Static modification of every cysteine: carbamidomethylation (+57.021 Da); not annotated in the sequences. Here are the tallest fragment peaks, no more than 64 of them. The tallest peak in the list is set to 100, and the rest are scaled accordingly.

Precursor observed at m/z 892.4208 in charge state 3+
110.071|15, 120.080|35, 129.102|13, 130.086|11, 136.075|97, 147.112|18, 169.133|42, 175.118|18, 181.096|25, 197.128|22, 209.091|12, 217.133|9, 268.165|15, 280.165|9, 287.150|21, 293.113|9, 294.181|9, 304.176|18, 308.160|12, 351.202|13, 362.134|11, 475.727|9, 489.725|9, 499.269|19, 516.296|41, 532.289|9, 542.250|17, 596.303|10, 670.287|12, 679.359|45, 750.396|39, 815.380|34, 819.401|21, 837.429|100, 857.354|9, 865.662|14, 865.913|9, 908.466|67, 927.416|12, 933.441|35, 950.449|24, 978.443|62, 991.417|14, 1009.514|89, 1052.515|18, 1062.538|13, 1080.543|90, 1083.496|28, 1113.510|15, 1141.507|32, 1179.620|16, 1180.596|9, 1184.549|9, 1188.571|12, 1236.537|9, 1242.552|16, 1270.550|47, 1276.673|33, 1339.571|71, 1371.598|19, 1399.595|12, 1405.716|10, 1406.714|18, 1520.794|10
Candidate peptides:
1. FRPNEGNYYES(+27.99)PIATASAYPLMR - 0.70
2. something unlisted - 0.30
Assigned peaks: 175.118 -> y1, 516.296 -> y4, 679.359 -> y5, 750.396 -> y6, 837.429 -> y7, 908.466 -> y8, 1009.514 -> y9, 1080.543 -> y10, 1405.716 -> y13, 304.176 -> b2, 815.380 -> b7, 978.443 -> b8, 489.725 -> b8^2, 1141.507 -> b9, 1270.550 -> b10, 499.269 -> y4-NH3, 1062.538 -> y10-H2O, 287.150 -> b2-NH3, 1242.552 -> b22-NH3^2, 950.449 -> a8, 1113.510 -> a9, 293.113 -> YE internal, 120.080 -> imm(F), 136.075 -> imm(Y)

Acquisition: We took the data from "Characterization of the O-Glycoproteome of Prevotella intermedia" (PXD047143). Organism(s): Prevotella intermedia ATCC 25611 = DSM 20706. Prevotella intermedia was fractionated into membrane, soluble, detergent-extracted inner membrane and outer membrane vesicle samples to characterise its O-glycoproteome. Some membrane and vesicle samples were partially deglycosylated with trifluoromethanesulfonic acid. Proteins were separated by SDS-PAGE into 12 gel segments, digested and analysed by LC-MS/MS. Recorded for this sample: strain: ATCC 25611. The proteins underwent trypsin digestion. Instrument | Orbitrap Fusion Lumos.